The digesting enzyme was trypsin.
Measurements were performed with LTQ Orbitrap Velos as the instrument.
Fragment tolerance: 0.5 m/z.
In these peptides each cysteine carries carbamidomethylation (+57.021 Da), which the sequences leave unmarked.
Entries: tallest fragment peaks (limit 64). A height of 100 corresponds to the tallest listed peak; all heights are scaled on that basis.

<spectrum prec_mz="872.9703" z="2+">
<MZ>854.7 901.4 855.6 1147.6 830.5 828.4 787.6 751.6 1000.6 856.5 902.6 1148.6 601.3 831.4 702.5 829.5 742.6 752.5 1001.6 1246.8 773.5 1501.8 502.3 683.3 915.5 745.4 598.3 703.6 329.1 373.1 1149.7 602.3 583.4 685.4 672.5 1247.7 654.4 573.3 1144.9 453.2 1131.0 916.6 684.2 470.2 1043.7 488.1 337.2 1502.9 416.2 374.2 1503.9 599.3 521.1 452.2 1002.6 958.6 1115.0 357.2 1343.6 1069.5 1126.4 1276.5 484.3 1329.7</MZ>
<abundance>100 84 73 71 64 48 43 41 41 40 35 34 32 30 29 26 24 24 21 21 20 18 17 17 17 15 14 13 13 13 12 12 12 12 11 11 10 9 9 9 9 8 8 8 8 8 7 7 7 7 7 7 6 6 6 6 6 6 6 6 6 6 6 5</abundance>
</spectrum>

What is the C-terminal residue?
Arginine (R).

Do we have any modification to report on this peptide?
No, none.

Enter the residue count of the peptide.
18 amino acid residues.

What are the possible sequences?
KDPGTVFVAGATGQAGIR, probability 0.99

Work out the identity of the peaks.
y4 at 416.2; y6-18 at 583.4; b6 at 598.3; b6 M+1 at 599.3; y6 at 601.3; y6 M+1 at 602.3; y7-17 at 685.4; y7 at 702.5; y7 M+1 at 703.6; y16-18^2 at 742.6; b7 at 745.4; y16^2 at 751.6; y8 at 773.5; y9 at 830.5; y9 M+1 at 831.4; y10 at 901.4; y10 M+1 at 902.6; b9 at 915.5; b9 M+1 at 916.6; y11 at 1000.6; y11 M+1 at 1001.6; b11 at 1043.7; y12 at 1147.6; y12 M+1 at 1148.6; y13 at 1246.8; y13 M+1 at 1247.7; b14 at 1329.7; y16 at 1501.8; y16 M+1 at 1502.9

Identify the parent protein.
NAD(P)-binding domain-containing protein (POPTR_001G244800, A9PH50, Populus trichocarpa), residues 98 to 115; number of other genes with the same peptide: 5.

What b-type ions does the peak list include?
b6, b7, b9, b11 and b14.

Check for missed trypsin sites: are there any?
No cut occurred after K1, so the count is 1.

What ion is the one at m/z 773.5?
The peak at m/z 773.5 belongs to y8, i.e. the last 8 residues (ATGQAGIR), charge 1+.